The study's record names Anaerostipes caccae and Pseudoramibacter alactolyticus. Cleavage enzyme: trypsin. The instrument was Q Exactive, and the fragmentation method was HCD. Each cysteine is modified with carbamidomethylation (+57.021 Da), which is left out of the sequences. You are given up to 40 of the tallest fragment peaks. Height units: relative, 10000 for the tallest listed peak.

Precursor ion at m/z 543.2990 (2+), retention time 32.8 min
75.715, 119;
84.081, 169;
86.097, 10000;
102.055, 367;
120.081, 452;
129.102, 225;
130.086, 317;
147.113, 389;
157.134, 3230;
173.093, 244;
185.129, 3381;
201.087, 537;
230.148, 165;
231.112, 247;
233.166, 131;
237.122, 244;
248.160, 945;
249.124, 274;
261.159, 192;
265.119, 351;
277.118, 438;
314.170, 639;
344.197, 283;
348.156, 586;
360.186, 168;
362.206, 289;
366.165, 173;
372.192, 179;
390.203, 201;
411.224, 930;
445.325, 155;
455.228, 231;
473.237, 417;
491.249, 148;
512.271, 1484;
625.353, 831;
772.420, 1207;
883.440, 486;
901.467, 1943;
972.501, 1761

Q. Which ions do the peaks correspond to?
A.
147.11 → y(1)
248.16 → y(2)
411.22 → y(3)
512.27 → y(4)
625.35 → y(5)
772.42 → y(6)
901.47 → y(7)
972.50 → y(8)
185.13 → b(2)
314.17 → b(3)
129.10 → y(1)-H2O
130.09 → y(1)-NH3
230.15 → y(2)-H2O
157.13 → a(2)
173.09 → int AE-CO
201.09 → int AE
233.17 → int FL-CO
237.12 → int TY-CO
249.12 → int EF-CO
261.16 → int FL
265.12 → int TY
277.12 → int EF
344.20 → int FLT-H2O
348.16 → int AEF
362.21 → int FLT
366.17 → int TYT
372.19 → int EFL-H2O
390.20 → int EFL
491.25 → int EFLT
84.08 → Imm-K-NH3
86.10 → Imm-L/I
102.06 → Imm-E
120.08 → Imm-F

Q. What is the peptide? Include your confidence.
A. IAEFLTYTK (prob. 99%)

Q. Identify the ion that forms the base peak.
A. The annotation at m/z 86.097 is Imm-L/I, which stands for the immonium ion of leucine or isoleucine.